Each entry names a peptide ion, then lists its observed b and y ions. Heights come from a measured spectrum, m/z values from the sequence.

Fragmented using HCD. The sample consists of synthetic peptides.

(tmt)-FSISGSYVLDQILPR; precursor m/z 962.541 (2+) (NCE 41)
175.119 200 y1
272.172 320 y2
377.239 460 b1
385.256 100 y3
464.271 539 b2
498.340 40 y4
577.355 170 b3
626.398 999 y5
664.387 90 b4
721.408 100 b5
741.425 70 y6
808.440 270 b6
854.509 60 y7
971.504 410 b7
1070.572 230 b8
1116.641 20 y9
1183.656 30 b9
1203.673 30 y10
1260.695 100 y11
1298.683 220 b10
1347.727 240 y12
1426.742 70 b11
1460.811 80 y13
1547.843 150 y14
1749.962 30 b14

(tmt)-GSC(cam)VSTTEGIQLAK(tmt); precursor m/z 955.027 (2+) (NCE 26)
287.192 120 b1
374.224 130 b2
376.276 999 y1
447.313 609 y2
534.254 300 b3
560.397 400 y3
633.323 529 b4
688.456 529 y4
720.355 280 b5
801.540 100 y5
821.402 280 b6
858.561 629 y6
922.450 200 b7
987.604 230 y7
1051.493 539 b8
1088.651 250 y8
1108.514 190 b9
1189.699 220 y9
1221.598 460 b10
1276.731 500 y10
1349.657 270 b11
1375.799 110 y11
1462.741 320 b12
1533.778 350 b13

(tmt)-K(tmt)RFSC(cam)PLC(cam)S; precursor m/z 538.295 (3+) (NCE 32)
106.050 130 y1
266.081 539 y2
294.218 20 b1++
372.268 20 b2++
445.802 20 b3++
476.217 40 y4
489.318 60 b4++
569.334 390 b5++
617.860 270 b6++
674.402 999 b7++
754.418 70 b8++

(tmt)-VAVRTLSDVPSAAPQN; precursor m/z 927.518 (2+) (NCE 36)
261.119 160 y2
329.239 60 b1
358.172 999 y3
400.276 50 b2
429.209 100 y4
499.344 40 b3
536.322 549 b8++
585.856 140 b9++
634.382 80 b10++
655.445 30 b4
677.898 310 b11++
684.331 50 y7
713.417 410 b12++
748.935 360 b13++
756.493 10 b5
783.400 10 y8
797.462 20 b14++
861.491 30 b15++
869.577 10 b6
956.609 20 b7
1071.636 519 b8
1170.704 100 b9
1354.789 30 b11
1425.826 70 b12
1496.863 110 b13

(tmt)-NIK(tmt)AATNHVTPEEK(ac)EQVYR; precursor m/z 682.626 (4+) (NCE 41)
175.119 100 y1
338.182 40 y2
344.213 40 b1
407.781 50 b3++
436.931 60 b8+++
437.251 50 y3
443.300 60 b4++
457.297 20 b2
478.818 130 b5++
529.342 210 b6++
565.309 70 y4
586.364 999 b7++
610.301 40 y9++
654.893 160 b8++
694.352 50 y5
704.427 10 b9++
814.555 10 b3
864.457 70 y6
993.500 70 y7
1017.573 10 b14++
1122.543 50 y8
1171.720 30 b7
1219.595 160 y9
1320.643 50 y10

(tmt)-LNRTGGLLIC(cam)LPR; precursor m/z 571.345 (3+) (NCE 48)
175.119 579 y1
272.172 370 y2
307.203 50 b3++
343.254 300 b1
385.256 130 y3
414.748 180 b6++
457.297 999 b2
471.290 440 b7++
527.832 330 b8++
545.286 320 y4
584.374 70 b9++
628.369 20 y11++
658.370 240 y5
771.455 170 y6
828.489 100 b6
884.539 40 y7
941.560 230 y8
998.582 130 y9
1054.657 130 b8
1099.629 110 y10
1167.741 30 b9
1255.730 30 y11

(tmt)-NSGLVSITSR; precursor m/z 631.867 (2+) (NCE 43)
175.119 649 y1
262.151 170 y2
344.213 310 b1
363.199 130 y3
431.245 140 b2
460.264 40 y9++
476.283 90 y4
488.267 470 b3
563.315 160 y5
601.351 999 b4
662.383 110 y6
700.419 549 b5
775.467 50 y7
787.451 639 b6
832.489 130 y8
900.535 80 b7
919.521 210 y9
1001.583 30 b8

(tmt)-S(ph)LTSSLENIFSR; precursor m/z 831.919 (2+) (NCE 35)
175.119 999 y1
262.151 300 y2
397.169 929 b1
409.219 360 y3
510.253 50 b2
522.303 210 y4
611.300 40 b3
636.346 669 y5
785.364 50 b5
878.473 180 y7
898.448 50 b6
965.505 280 y8
1027.491 120 b7
1052.537 420 y9
1141.534 140 b8
1153.585 410 y10
1254.618 60 b9
1266.669 340 y11

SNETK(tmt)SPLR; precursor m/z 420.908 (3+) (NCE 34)
175.119 350 y1
193.132 60 y3++
202.082 260 b2
288.203 60 y2
331.125 40 b3
385.256 330 y3
415.276 579 y5++
465.800 729 y6++
472.288 490 y4
530.322 999 y7++
587.343 140 y8++